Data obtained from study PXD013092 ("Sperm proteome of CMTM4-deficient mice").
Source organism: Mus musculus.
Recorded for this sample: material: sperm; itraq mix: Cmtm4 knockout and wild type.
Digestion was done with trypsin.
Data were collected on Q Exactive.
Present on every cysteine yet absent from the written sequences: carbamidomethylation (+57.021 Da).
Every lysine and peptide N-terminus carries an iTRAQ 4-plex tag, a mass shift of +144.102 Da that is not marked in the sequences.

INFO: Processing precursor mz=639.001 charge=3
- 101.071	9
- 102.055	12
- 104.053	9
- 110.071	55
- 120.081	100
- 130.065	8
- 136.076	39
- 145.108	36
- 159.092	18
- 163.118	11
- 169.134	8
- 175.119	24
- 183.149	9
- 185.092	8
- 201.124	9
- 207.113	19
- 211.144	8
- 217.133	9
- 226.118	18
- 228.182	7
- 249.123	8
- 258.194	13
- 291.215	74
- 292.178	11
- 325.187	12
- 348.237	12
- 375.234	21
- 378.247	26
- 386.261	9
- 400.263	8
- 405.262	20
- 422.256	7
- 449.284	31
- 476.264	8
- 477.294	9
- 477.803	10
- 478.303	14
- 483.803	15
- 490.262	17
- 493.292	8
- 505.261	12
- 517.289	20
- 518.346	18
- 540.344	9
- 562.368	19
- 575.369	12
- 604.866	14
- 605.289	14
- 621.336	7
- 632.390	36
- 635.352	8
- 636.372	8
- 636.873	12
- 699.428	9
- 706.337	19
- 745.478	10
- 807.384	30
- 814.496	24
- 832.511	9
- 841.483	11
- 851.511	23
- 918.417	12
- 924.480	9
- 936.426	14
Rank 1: LFIGGLSFETTDDSLR
Posterior probability: 0.99
Also possible: nothing close
Theoretical neutral mass: 1913.9856 Da
Matched intensity: 40%
Peak assignments: 102.055 = imm. E; 120.081 = imm. F; 145.108 = cleaved tag; 175.119 = y1; 258.194 = b1; 375.234 = y3; 405.262 = b2; 490.262 = y4; 518.346 = b3; 575.369 = b4; 605.289 = y5; 632.390 = b5; 706.337 = y6; 745.478 = b6; 807.384 = y7; 814.496 = b7-H2O; 832.511 = b7; 918.417 = y8-H2O; 936.426 = y8